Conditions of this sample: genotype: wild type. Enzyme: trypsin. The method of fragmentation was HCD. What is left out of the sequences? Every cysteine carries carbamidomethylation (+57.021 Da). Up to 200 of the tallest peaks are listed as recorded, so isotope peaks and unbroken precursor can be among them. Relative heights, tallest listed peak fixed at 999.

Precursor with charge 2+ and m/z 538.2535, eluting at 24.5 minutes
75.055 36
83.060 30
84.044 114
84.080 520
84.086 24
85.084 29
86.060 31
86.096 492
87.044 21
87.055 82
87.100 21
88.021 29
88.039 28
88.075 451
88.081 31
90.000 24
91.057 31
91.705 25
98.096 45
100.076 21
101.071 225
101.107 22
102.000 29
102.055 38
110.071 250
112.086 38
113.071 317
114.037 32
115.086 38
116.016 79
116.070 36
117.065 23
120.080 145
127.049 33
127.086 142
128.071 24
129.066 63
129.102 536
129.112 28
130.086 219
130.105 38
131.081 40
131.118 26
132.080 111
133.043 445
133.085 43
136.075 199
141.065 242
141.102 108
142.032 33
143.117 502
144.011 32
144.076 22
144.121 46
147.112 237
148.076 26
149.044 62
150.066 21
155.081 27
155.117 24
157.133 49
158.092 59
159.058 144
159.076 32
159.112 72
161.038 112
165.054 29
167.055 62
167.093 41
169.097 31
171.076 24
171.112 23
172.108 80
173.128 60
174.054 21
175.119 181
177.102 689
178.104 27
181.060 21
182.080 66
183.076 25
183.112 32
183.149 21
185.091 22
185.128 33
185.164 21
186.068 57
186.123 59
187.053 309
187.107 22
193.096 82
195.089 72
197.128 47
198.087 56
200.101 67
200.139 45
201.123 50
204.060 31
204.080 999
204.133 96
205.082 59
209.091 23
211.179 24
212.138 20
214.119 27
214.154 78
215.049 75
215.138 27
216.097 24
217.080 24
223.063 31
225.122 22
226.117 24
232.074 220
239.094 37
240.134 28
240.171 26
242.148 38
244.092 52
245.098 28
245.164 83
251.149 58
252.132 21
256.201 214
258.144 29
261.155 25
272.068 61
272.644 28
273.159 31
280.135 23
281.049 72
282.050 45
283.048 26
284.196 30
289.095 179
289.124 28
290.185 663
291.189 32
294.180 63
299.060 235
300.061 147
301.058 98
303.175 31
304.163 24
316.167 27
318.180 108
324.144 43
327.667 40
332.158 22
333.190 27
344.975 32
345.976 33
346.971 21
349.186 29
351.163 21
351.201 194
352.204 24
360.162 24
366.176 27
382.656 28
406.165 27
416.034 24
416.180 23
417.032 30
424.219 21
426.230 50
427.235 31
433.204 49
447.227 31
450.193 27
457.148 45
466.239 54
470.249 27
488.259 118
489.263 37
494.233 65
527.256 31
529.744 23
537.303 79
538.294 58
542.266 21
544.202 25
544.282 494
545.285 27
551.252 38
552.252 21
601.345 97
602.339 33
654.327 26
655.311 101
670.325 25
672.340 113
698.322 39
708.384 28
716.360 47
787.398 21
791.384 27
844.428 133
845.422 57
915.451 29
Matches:
#1 CAGADIHGFK (very strong, 98%)
Mods: only the fixed ones; Elemental formula: C46H70N14O14S; Explained intensity: 32%; Observed mass: 1074.492 Da; Order not fixed by the main ion series: C1-A2, A4-D5
Annotated peaks: imm K-NH3 at 84.080; imm K-NH3 isotope at 85.084; imm L/I at 86.096; imm L/I isotope at 87.100; imm D at 88.039; imm K at 101.107; imm H at 110.071; imm F at 120.080; y1-H2O+ at 129.102; y1-NH3+ at 130.086; y1-H2O+ isotope at 130.105; a1+ at 133.043; y1+ at 147.112; int(AGA) at 200.101; a2+ at 204.080; a2+ isotope at 205.082; b2+ at 232.074; int(GAD) at 244.092; b3+ at 289.095; y2+ at 294.180; y3-H2O+ at 333.190; y3+ at 351.201; y3+ isotope at 352.204; int(DIH) at 366.176; b8-H2O++ at 382.656; b5-H2O+ at 457.148; y4-H2O+ at 470.249; y4+ at 488.259; y4+ isotope at 489.263; y5+ at 601.345; y8+ at 844.428